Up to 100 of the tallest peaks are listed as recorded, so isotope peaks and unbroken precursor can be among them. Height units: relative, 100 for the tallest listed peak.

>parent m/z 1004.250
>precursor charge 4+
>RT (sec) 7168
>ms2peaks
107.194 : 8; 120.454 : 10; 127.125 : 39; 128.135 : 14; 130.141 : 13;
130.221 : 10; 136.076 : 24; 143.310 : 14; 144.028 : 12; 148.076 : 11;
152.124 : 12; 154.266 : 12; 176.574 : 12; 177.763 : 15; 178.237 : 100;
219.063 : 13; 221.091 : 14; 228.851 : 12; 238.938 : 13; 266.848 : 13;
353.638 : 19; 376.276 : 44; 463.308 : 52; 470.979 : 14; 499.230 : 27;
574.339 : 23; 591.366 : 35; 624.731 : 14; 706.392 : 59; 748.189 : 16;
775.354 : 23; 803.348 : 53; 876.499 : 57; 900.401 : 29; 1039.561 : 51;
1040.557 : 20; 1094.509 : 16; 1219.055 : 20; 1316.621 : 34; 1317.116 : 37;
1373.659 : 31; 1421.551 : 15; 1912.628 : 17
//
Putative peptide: YGPQYGHPPPPPPPPEYGPHADSPVLMVYGLDQSK[+229.1629] (90%)
Chemical formula: C184[13C]4H270N43[15N]O52S; Calculated monoisotopic mass: 4012.9661 Da; Matched intensity: 62%; Protein: RRM domain-containing protein (HNRNPL, A0ABI8AAC1); Measured neutral mass: 4012.971 Da; Stretches of unproven order: Y1-G2, P3-H7, P11-V25, L26-V28, G30-L31
Annotated peaks: y4 (706.392); y6 (876.499); b7 (803.348); y2 (463.308); y7 (1039.561); y1 (376.276); tag reporter (127.125); b25(2+) isotope (1317.116); y3 (591.366); b25(2+) (1316.621); b8 (900.401); b9(2+) (499.230); Y immonium (136.076); y3-17 (574.339); a7 (775.354); y7 isotope (1040.557); b10 (1094.509); b2 (221.091); tag reporter (128.135); tag reporter (130.141)

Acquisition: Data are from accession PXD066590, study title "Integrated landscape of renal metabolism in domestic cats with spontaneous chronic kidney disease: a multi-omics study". Biological source: Felis catus. Recorded for this sample: material: kidney medulla. Proteins were cut into peptides with trypsin. Instrument: Orbitrap Fusion Lumos.